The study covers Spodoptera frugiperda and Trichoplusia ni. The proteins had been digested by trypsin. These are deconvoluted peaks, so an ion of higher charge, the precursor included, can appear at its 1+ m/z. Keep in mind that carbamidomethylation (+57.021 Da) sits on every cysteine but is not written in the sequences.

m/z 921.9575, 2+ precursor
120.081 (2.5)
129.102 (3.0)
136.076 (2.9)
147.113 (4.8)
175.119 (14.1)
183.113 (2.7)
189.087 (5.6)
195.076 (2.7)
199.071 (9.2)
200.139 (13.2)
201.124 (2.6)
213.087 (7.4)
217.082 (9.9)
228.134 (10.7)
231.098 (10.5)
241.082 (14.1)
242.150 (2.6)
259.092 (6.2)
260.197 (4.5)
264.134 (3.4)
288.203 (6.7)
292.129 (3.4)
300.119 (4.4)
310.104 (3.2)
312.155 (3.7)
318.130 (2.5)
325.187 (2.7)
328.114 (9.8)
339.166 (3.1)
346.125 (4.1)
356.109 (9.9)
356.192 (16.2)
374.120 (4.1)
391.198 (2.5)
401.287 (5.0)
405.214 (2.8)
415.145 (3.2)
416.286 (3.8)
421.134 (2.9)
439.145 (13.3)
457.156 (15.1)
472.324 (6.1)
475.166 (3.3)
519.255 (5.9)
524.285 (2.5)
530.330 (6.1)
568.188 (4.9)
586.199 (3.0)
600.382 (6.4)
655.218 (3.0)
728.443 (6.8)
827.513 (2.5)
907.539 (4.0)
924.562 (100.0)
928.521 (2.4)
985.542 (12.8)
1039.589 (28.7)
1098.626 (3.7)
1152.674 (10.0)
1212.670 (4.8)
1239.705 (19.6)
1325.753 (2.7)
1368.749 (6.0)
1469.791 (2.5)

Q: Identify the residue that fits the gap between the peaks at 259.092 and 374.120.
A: gap=115.028; residue=aspartate (D); residue mass=115.027

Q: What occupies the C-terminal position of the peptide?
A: R = arginine.

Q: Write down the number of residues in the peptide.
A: Number of residues: 16.

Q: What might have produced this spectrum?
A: EEDTESLDPVQQALLR, almost certain

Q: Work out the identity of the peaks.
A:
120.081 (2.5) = unknown
129.102 (3.0) = unknown
136.076 (2.9) = unknown
147.113 (4.8) = unknown
175.119 (14.1) = y1
183.113 (2.7) = int SL-H2O
189.087 (5.6) = int DT-CO
195.076 (2.7) = unknown
199.071 (9.2) = int DT-H2O
200.139 (13.2) = int VQ-CO
201.124 (2.6) = int SL
213.087 (7.4) = int DP
217.082 (9.9) = int DT
228.134 (10.7) = int VQ
231.098 (10.5) = a2
241.082 (14.1) = b2-H2O
242.150 (2.6) = unknown
259.092 (6.2) = b2
260.197 (4.5) = unknown
264.134 (3.4) = unknown
288.203 (6.7) = y2
292.129 (3.4) = unknown
300.119 (4.4) = int TES-H2O
310.104 (3.2) = unknown
312.155 (3.7) = int DPV
318.130 (2.5) = int TES
325.187 (2.7) = int PVQ
328.114 (9.8) = unknown
339.166 (3.1) = unknown
346.125 (4.1) = a3
356.109 (9.9) = b3-H2O
356.192 (16.2) = int VQQ
374.120 (4.1) = b3
391.198 (2.5) = unknown
401.287 (5.0) = y3
405.214 (2.8) = unknown
415.145 (3.2) = unknown
416.286 (3.8) = unknown
421.134 (2.9) = unknown
439.145 (13.3) = unknown
457.156 (15.1) = b4-H2O
472.324 (6.1) = y4
475.166 (3.3) = b4
519.255 (5.9) = unknown
524.285 (2.5) = int PVQQA
530.330 (6.1) = unknown
568.188 (4.9) = unknown
586.199 (3.0) = b5-H2O
600.382 (6.4) = y5
655.218 (3.0) = unknown
728.443 (6.8) = y6
827.513 (2.5) = y7
907.539 (4.0) = y8-NH3
924.562 (100.0) = y8
928.521 (2.4) = unknown
985.542 (12.8) = unknown
1039.589 (28.7) = y9
1098.626 (3.7) = unknown
1152.674 (10.0) = y10
1212.670 (4.8) = unknown
1239.705 (19.6) = y11
1325.753 (2.7) = unknown
1368.749 (6.0) = y12
1469.791 (2.5) = y13

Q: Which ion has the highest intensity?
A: m/z 924.562, ion y8, the last 8 residues (PVQQALLR), charge 1+.

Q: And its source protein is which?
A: Nuclear pore complex protein Nup160 homolog (LOC118281740, A0A9R0DLG1, Spodoptera frugiperda), residues 1105 to 1120.